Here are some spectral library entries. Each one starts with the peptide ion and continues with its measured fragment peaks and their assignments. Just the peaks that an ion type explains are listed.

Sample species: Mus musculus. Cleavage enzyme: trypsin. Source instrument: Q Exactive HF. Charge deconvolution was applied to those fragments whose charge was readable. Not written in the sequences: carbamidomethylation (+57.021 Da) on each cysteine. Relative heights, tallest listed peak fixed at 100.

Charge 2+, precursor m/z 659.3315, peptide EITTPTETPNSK
(215.1381,100) <a2>
(445.2389,65) <y4>
(326.1699,40) <b3-H2O>
(129.1019,30) <y1-H2O>
(243.1332,27) <b2>
(147.1123,22) <y1>
(546.2843,20) <y5>
(776.3685,18) <y7>
(299.1326,16) <PNS internal>
(234.1440,16) <y2>
(225.1226,15) <b2-H2O>
(130.0859,14) <y1-NH3>
Confidence in the match: firm

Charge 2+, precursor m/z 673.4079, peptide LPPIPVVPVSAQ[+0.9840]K
(183.1485,100) <a2>
(925.5308,92) <y9>
(630.3433,80) <y6>
(308.1954,75) <b3>
(1232.7238,71) <y12>
(211.1437,66) <b2>
(129.1016,55) <y1-H2O>
(147.1123,30) <y1>
Confidence in the match: good